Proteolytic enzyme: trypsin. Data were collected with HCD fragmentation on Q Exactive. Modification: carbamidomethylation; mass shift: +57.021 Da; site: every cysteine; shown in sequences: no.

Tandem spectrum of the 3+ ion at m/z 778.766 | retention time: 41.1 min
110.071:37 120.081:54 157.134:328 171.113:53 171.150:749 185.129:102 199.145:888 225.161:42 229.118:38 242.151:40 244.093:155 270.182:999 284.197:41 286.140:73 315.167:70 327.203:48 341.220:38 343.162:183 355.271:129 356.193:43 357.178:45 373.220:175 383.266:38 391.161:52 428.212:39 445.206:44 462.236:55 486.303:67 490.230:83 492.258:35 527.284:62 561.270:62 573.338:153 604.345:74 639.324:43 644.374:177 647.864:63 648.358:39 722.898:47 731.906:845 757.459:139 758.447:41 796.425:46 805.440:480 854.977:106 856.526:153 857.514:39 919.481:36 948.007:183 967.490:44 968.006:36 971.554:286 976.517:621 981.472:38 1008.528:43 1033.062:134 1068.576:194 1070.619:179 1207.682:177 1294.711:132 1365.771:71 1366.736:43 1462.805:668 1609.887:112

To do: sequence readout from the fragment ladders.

Precursor record: m/z 778.766 | charge 3+ | neutral mass 2333.276 Da.

y series read C-terminus first; origin at water plus a proton (19.018):
y ion 373.220: +354.202 = unidentified residues
y ion 486.303: +113.083 = L/I
y ion 573.338: +87.035 = S
y ion 644.374: +71.036 = A
y ion 757.459: +113.085 = L/I
y ion 856.526: +99.067 = V
y ion 971.554: +115.028 = D
y ion 1070.619: +99.065 = V
y ion 1207.682: +137.063 = H
y ion 1294.711: +87.029 = S
y ion 1462.805: +168.094 = a gap that could be A + P
y ion 1609.887: +147.082 = F
Last y ion to whole peptide (MH+): 724.40 = unidentified residues

b ions read from the N-terminal end; the starting point is a proton (1.007):
b2 199.145: +198.138 = tentatively V + V
b3 270.182: +71.037 = A
b4 383.266: +113.084 = L/I

b 383.266 plus y 1609.887 differs from the neutral mass plus two protons by 342.14 = unidentified residues

Partial sequence: <gap 198.138>AL<gap 342.14>F<gap 168.094>SHVDVLASL<gap 354.202>. L stands for leucine or isoleucine, which have the same mass.

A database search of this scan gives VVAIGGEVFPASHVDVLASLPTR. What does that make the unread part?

198.138 = VV (calculated 198.137)
342.14 = GGEV (calculated 342.154)
168.094 = PA (calculated 168.090)
354.202 = PTR (calculated 354.202)
Total: 2333.274 Da calculated, 2333.276 Da from the precursor.

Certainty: confident
Assigned peaks: 270.182 = b(3), 199.145 = b(2), 731.906 = y(14)++, 171.150 = a(2), 1462.805 = y(14), 976.517 = y(19)++, 805.440 = y(15)++, 157.134 = int AI-CO, 971.554 = y(9), 1068.576 = y(21)++, 343.162 = int GGEV, 948.007 = y(18)++, 1070.619 = y(10), 644.374 = y(6), 1207.682 = y(11), 373.220 = y(3), 244.093 = int GGE, 573.338 = y(5), 856.526 = y(8), 757.459 = y(7), 1033.062 = y(20)++, 1294.711 = y(12), 355.271 = a(4), 1609.887 = y(15), 854.977 = y(16)++, 185.129 = int AI, 604.345 = y(11)++, 286.140 = int GEV, 486.303 = y(4), 647.864 = y(12)++, 120.081 = F immonium, 171.113 = int VA, 722.898 = y(14)-H2O++, 357.178 = int IGGE, 356.193 = y(3)-NH3, 284.197 = int VAI, 242.151 = int AIG, 341.220 = int VAIG, 383.266 = b(4), 229.118 = int EV, 110.071 = H immonium, 968.006 = y(19)-NH3++, 492.258 = int PASHV